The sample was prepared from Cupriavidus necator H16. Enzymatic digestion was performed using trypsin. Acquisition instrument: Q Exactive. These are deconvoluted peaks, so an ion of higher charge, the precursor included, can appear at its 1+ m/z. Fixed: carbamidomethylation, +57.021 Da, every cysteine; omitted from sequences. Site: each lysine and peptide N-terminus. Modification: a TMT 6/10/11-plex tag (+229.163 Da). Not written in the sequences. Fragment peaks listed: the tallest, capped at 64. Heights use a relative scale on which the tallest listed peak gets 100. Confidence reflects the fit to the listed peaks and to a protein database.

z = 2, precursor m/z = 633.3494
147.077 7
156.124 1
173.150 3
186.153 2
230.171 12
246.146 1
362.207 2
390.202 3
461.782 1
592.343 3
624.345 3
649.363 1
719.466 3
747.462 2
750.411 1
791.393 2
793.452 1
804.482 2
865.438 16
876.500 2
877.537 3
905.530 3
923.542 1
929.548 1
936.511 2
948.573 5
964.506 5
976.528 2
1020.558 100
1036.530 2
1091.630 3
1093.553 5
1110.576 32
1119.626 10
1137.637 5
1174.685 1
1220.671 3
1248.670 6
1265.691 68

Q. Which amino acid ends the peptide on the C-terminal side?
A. Glutamine (Q).

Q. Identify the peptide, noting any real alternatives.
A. CKGTDVQ - near certain

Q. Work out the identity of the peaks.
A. 147.08 (y1), 230.17 (tag ion), 246.15 (y2), 362.21 (a1), 390.20 (b1), 624.35 (p-H2O²⁺), 719.47 (a2), 747.46 (b2), 804.48 (b3), 876.50 (y6), 877.54 (a4), 905.53 (b4), 1020.56 (b5), 1091.63 (a6), 1119.63 (b6), 1265.69 (p)

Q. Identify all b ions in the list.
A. b1, b2, b3, b4, b5 and b6.